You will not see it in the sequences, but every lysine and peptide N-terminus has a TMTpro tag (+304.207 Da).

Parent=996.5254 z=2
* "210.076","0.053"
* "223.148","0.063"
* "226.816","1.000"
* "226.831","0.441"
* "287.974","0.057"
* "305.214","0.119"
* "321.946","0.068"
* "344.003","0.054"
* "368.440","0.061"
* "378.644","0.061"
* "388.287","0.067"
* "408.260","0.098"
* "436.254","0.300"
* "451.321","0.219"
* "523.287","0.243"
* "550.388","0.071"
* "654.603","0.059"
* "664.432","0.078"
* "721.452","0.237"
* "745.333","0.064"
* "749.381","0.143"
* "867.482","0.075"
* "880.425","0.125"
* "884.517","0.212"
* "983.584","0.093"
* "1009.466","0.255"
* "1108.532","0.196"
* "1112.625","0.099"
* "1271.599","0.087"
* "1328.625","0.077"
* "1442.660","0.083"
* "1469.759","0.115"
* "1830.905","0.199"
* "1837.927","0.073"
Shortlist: {"MSPEMEVYGNVK": 0.99}
PTMs: only the fixed ones | Elemental formula: C75[13C]14H144N16[15N]4O26S2 | Calculated monoisotopic mass: 1991.0353 Da | Explained intensity: 56% | Bonds covered: 10 of 11 | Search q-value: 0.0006 | Protein match: Major outer membrane protein (Bd0427, Q6MQN4) | Species: Bdellovibrio bacteriovorus | Order not shown by the fragments: P3-E4
Annotated peaks:
451.321,y1
550.388,y2
664.432,y3
721.452,y4
884.517,y5
983.584,y6
1112.625,y7
1469.759,y10
436.254,b1
523.287,b2
749.381,b4
880.425,b5
1009.466,b6
1108.532,b7
1271.599,b8
1328.625,b9
1442.660,b10
867.482,y5-NH3
408.260,a1
305.214,tag ion

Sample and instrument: The peptides result from digestion with trypsin. Data were collected on Orbitrap Fusion Lumos.